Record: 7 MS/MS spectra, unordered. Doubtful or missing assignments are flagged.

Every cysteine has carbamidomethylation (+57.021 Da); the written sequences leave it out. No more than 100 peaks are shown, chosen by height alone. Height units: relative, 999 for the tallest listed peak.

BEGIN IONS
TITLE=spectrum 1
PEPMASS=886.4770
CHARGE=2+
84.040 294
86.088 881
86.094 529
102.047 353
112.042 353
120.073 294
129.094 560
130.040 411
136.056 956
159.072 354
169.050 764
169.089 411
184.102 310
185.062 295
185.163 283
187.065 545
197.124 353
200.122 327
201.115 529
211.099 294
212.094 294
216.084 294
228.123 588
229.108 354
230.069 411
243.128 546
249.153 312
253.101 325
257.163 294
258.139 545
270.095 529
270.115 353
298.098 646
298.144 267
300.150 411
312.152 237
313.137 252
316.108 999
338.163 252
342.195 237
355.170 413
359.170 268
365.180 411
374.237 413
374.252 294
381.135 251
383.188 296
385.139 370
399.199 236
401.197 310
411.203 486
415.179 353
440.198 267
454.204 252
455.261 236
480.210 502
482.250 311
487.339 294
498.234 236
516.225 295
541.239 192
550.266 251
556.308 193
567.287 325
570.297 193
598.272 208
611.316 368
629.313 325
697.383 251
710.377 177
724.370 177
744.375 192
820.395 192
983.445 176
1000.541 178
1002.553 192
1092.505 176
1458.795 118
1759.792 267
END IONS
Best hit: no confident match

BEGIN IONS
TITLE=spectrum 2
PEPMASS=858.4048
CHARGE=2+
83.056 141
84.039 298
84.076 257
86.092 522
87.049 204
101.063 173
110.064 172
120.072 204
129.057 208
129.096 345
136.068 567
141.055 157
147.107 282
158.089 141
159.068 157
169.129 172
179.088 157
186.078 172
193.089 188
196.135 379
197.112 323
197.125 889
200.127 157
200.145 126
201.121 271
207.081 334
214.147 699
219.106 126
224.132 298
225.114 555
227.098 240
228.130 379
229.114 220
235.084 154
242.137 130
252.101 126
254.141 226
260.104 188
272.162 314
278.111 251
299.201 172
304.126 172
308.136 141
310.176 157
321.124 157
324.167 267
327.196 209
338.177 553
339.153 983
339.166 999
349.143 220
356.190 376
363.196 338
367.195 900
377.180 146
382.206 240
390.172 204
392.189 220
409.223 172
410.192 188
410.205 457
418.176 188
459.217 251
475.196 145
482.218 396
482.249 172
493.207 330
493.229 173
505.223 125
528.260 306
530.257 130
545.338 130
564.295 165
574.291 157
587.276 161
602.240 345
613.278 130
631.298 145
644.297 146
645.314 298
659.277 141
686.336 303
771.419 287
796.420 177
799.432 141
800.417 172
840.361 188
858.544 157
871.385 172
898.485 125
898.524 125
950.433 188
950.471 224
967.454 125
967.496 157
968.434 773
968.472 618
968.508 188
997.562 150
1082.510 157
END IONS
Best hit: no confident match

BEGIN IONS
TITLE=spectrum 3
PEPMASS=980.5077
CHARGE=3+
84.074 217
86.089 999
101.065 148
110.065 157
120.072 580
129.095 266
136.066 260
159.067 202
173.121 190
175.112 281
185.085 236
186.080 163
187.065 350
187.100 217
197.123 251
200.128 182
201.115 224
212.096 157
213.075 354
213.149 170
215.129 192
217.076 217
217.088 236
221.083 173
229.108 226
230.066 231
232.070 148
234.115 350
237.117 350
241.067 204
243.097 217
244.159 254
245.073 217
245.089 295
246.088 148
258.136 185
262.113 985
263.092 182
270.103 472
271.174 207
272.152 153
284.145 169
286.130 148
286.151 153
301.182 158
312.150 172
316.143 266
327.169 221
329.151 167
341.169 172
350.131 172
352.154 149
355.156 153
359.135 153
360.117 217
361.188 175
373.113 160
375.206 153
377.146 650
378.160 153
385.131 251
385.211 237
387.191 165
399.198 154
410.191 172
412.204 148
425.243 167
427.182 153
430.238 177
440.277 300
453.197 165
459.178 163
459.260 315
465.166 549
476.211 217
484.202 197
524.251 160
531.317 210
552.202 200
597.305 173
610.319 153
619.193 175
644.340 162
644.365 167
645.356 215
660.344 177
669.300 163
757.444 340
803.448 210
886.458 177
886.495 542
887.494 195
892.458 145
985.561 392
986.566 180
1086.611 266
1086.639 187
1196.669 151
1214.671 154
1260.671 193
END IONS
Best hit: not identified

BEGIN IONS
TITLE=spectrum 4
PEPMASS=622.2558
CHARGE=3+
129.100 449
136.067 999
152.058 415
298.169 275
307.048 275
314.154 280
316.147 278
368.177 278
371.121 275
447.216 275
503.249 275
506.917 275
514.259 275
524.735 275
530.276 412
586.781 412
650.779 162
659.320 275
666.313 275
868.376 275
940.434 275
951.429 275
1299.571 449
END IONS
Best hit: unassigned

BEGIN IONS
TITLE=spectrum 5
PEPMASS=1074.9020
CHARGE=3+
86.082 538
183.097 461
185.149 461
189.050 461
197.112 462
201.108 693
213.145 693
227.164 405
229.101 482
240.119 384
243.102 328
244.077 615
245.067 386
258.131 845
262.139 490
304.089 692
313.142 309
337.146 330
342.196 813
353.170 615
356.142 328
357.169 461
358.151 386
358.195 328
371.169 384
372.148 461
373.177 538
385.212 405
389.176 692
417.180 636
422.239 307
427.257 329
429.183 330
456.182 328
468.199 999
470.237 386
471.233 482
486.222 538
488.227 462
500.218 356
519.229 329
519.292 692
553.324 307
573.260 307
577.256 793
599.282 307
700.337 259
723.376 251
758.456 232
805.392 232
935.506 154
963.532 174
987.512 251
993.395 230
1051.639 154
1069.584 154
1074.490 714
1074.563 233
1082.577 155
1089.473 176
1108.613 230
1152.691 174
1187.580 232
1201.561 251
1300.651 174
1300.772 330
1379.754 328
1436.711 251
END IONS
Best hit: none found

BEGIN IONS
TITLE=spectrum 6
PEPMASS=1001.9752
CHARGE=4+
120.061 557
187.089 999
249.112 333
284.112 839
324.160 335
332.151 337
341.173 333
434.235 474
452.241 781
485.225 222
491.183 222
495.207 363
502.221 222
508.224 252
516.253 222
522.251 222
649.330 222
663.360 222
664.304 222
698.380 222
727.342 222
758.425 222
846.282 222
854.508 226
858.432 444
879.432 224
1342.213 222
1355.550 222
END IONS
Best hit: unassigned

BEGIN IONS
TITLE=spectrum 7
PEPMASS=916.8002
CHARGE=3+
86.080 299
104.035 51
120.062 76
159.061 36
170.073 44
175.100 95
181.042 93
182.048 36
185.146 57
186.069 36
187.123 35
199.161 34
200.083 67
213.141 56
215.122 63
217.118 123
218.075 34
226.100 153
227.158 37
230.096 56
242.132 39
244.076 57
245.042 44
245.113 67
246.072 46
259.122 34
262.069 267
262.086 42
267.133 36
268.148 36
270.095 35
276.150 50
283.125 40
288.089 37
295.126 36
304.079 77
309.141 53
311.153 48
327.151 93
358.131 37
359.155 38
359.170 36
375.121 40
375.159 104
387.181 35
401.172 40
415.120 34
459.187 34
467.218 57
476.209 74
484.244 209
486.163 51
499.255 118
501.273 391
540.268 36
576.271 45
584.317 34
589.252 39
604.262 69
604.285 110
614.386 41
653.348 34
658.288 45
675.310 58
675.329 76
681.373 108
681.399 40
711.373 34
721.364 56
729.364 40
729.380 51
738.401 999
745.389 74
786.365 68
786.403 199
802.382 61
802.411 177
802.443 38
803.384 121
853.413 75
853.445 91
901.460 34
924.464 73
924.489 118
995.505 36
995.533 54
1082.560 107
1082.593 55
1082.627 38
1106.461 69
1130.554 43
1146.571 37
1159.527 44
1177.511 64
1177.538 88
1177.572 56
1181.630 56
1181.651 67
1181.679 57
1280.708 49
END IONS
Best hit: no confident match

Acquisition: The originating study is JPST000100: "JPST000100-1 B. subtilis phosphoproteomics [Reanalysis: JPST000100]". Organism of origin: Bacillus subtilis. The protease here was trypsin. The instrument used was TripleTOF 5600.